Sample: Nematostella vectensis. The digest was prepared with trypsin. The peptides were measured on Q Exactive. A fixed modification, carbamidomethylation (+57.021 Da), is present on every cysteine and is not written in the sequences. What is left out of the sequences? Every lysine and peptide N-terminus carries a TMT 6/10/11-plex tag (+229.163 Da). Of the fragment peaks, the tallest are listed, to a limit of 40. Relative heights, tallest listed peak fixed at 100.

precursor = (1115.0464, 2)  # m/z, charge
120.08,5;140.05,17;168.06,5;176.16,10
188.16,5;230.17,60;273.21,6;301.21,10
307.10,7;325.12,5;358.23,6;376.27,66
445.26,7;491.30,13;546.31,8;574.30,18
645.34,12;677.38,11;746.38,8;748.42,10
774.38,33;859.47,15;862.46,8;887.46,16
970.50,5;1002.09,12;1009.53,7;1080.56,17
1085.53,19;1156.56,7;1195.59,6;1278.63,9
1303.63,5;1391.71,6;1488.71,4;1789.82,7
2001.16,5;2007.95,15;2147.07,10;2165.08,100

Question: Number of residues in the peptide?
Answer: The peptide is 16 residues long.

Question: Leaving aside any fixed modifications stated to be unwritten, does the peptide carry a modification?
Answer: Yes, it carries oxidation on M8.

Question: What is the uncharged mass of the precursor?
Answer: The value is 2228.078 Da, the product of (m/z − 1.00728) and 2.

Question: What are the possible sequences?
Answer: AGSEAEIM(ox)DAFNAWDK (high)

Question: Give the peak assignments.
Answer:
* 120.08 = Imm-F
* 230.17 = intact tag
* 273.21 = a1
* 301.21 = b1
* 358.23 = b2
* 376.27 = y1
* 445.26 = b3
* 491.30 = y2
* 546.31 = a4
* 574.30 = b4
* 645.34 = b5
* 677.38 = y3
* 746.38 = a6
* 748.42 = y4
* 774.38 = b6
* 859.47 = a7
* 862.46 = y5
* 887.46 = b7
* 970.50 = b8-64
* 1009.53 = y6
* 1080.56 = y7
* 1085.53 = b9-64
* 1156.56 = b10-64
* 1195.59 = y8
* 1278.63 = y9-64
* 1303.63 = b11-64
* 1391.71 = y10-64
* 1488.71 = b13-64
* 1789.82 = b15-64

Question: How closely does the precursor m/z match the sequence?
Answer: Using the theoretical m/z of 1115.0485, one obtains an error of -1.9 ppm.

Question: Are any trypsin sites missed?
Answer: It has none.

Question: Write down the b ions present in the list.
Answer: b1, b2, b3, b4, b5, b6 and b7.

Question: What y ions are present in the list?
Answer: y1, y2, y3, y4, y5, y6, y7 and y8.